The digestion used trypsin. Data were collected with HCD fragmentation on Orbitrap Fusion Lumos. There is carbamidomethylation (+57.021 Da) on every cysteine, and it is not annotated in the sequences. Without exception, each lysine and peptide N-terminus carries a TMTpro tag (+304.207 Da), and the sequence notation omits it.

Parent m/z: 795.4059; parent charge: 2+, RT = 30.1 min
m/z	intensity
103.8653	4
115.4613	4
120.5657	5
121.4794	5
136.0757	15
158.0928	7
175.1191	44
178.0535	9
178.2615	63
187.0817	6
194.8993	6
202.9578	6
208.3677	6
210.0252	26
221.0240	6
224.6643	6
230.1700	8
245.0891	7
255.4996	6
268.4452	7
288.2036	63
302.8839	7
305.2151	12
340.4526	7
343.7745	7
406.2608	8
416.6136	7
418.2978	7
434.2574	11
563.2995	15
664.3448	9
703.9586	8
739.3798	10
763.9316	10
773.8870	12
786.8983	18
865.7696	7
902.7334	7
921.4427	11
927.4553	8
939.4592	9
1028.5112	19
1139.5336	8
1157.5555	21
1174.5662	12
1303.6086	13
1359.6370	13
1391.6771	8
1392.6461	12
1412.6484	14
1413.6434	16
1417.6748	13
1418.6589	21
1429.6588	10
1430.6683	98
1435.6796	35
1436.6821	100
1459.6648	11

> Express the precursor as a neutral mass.
M = (m/z − 1.00728) × 2 = 1588.797 Da.

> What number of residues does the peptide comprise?
Length: 11 residues.

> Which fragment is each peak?
288.2036	y2
175.1191	y1
563.2995	b2
136.0757	Imm-Y
305.2151	whole tag
434.2574	b1
921.4427	b6-18
664.3448	b3
939.4592	b6
406.2608	a1
158.0928	y1-17

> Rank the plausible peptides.
EETSTSYAELR
Certainty: 0.99

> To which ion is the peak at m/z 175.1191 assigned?
The identity of the m/z 175.1191 peak is y1: the last residue (R), charge 1+.

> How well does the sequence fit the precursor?
Using the theoretical m/z of 795.4025, one obtains an error of +4.2 ppm.